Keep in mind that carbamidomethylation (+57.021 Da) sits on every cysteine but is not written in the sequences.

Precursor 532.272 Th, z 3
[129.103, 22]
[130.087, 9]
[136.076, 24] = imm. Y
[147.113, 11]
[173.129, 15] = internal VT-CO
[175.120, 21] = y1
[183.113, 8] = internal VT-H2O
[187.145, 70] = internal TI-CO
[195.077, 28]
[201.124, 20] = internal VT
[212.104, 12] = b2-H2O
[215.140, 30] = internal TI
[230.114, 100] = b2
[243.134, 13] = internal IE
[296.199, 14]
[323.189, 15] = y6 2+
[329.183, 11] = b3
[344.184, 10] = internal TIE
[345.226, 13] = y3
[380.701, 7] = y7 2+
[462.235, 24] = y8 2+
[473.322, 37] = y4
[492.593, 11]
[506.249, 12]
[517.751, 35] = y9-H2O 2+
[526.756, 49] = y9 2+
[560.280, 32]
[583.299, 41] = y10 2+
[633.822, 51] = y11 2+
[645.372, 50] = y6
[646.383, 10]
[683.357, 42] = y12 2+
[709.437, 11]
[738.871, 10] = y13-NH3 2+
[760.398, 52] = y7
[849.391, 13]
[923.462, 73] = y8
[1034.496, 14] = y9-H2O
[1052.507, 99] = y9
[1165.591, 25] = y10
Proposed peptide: TQVTIEYDGDKAVR
Posterior probability: 99%
Runners-up: none found
Modified residues: none | Formula: C68H111N19O25 | Monoisotopic mass: 1593.7999 Da | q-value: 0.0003 | Order taken from the database: T1-Q2, G9-D10, A12-V13

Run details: The sample was digested using trypsin. Spectra were acquired by HCD fragmentation; the instrument was Q Exactive.